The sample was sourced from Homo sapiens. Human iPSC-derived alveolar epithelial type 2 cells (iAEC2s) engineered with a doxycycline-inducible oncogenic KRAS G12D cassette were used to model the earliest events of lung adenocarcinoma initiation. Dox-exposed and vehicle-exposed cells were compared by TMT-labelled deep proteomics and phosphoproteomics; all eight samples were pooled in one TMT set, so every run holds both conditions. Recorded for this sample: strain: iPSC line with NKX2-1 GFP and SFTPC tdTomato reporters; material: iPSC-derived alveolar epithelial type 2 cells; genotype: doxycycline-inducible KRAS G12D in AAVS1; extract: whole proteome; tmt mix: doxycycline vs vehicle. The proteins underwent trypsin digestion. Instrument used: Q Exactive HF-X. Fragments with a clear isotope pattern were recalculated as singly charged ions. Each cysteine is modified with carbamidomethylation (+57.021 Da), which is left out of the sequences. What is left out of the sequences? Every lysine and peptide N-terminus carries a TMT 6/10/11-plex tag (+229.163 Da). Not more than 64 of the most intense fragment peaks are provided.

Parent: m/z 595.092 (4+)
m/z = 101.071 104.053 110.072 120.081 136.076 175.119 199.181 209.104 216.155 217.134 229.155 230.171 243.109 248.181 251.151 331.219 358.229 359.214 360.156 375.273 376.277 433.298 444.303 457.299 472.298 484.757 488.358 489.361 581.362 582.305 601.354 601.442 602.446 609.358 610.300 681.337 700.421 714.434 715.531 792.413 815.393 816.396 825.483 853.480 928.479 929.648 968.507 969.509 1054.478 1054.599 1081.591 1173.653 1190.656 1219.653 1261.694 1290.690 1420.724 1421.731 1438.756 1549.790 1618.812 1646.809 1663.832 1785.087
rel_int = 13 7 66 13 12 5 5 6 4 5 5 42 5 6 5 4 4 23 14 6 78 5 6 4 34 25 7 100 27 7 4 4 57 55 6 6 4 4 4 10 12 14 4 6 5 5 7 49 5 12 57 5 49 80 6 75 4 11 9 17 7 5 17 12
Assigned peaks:
m/z 376.277: y1 +K
m/z 489.361: y2 +L
m/z 602.446: y3 +I
m/z 715.531: y4 +I
m/z 359.214: b1 +E
m/z 472.298: b2 +L
m/z 609.358: b3 +H
m/z 853.480: b5 +PF
m/z 968.507: b6 +D
m/z 484.757: b6 2+
m/z 1081.591: b7 +L
m/z 1420.724: b10 +HAM
m/z 331.219: a1
m/z 444.303: a2
m/z 581.362: a3
m/z 825.483: a5
m/z 209.104: internal-HA
m/z 243.109: internal-QN
m/z 251.151: internal-LH
m/z 360.156: internal-PFD
m/z 610.300: internal-PFDLH
m/z 681.337: internal-PFDLHA
m/z 101.071: Q immonium
m/z 104.053: M immonium
m/z 110.072: H immonium
m/z 120.081: F immonium
m/z 230.171: whole tag
Candidates, best first:
- ELHPFDLHAMQNIILK - 99%
PTMs: only the fixed ones; Calculated mass: 2376.3394 Da; Matched intensity: 58%; Protein: Nesprin-2 (SYNE2, Q8WXH0); Observed mass: 2376.339 Da; Order not fixed by the main ion series: P4-F5, H8-M10, Q11-N12